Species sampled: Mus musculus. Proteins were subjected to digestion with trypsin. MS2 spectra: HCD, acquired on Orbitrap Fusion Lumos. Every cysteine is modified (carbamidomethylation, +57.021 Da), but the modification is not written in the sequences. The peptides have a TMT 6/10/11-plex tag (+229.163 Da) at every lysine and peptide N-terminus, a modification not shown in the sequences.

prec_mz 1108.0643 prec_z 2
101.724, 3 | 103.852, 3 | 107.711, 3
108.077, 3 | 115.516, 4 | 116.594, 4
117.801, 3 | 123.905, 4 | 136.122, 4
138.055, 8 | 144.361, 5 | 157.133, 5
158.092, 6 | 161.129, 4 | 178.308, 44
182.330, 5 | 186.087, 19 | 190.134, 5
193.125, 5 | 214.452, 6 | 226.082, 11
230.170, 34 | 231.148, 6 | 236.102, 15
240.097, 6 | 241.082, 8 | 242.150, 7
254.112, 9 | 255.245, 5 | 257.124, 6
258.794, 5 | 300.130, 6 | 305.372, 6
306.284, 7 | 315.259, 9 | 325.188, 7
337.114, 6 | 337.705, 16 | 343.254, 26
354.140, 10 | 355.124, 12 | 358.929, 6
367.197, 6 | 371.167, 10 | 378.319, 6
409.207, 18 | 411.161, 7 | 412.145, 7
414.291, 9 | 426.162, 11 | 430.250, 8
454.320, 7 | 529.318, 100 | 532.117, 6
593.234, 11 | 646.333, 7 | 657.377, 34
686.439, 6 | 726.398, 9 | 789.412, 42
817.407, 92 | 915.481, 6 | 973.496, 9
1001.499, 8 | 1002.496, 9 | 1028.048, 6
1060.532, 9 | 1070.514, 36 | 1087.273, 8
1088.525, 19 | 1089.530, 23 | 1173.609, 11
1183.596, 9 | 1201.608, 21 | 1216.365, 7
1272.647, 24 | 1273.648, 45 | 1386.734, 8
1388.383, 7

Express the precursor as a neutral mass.
2214.114 Da = 2 × (m/z − 1.00728).

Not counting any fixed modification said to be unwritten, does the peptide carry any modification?
None.

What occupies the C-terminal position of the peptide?
That is alanine (A).

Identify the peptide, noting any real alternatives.
IADQCPSSLAIQENANALA
How sure: very strong, 99%

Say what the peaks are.
230.170: whole tag, 257.124: int. ANA, 300.130: int. NAN, 315.259: a1, 343.254: b1, 371.167: int. NANA, 414.291: b2, 529.318: b3, 657.377: b4, 789.412: a5, 817.407: b5, 973.496: a7, 1001.499: b7, 1002.496: b7 iso1, 1060.532: a8, 1070.514: b8-H2O, 1088.525: b8, 1089.530: b8 iso1, 1173.609: a9, 1183.596: b9-H2O, 1201.608: b9, 1272.647: b10

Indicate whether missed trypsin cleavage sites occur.
It has none.

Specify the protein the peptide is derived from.
Fructose-bisphosphate aldolase B (Aldob, Q91Y97), residues 154 to 172.

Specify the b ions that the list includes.
b1, b2, b3, b4, b5, b7, b8, b9 and b10.